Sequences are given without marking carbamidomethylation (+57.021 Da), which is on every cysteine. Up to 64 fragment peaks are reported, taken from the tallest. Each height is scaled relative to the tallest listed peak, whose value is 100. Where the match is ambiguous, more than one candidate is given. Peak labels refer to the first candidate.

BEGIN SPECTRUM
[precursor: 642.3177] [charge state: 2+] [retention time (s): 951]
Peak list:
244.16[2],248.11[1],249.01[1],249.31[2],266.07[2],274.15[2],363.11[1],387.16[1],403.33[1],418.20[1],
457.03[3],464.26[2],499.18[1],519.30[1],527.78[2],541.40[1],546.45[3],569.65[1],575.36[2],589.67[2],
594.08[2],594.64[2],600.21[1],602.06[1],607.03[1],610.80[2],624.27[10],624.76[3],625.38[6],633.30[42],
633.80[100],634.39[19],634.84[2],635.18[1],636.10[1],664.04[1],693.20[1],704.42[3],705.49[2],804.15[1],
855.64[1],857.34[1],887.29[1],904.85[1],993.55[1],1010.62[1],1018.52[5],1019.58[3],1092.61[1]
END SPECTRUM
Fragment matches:
575.36  y5
704.42  y6
1018.52  y9
633.80  prec-H2O²⁺
1019.58  y9 isotope
Candidates:
- QHNTVETAEVR, 99%
Mods: none; Chemical formula: C52H86N18O20; Monoisotopic mass: 1282.6266 Da; Error: -4.5 ppm; Intensity explained: 45%; Bonds covered: 3 of 10; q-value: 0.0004; Taxon: Prymnesium parvum; Precursor neutral mass: 1282.621 Da; Order not fixed by the main ion series: Q1-H2, N3-V5, T7-R11

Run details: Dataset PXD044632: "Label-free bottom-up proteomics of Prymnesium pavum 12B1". Organism: Prymnesium parvum. Sample details: strain: 12B1; material: lyophilized cell pellet; extract: tryptic peptides (urea/SDS lysate). Enzyme used for proteolysis: trypsin. Measured on Orbitrap Fusion (CID). The fragment scans are low resolution (about ±0.5 m/z).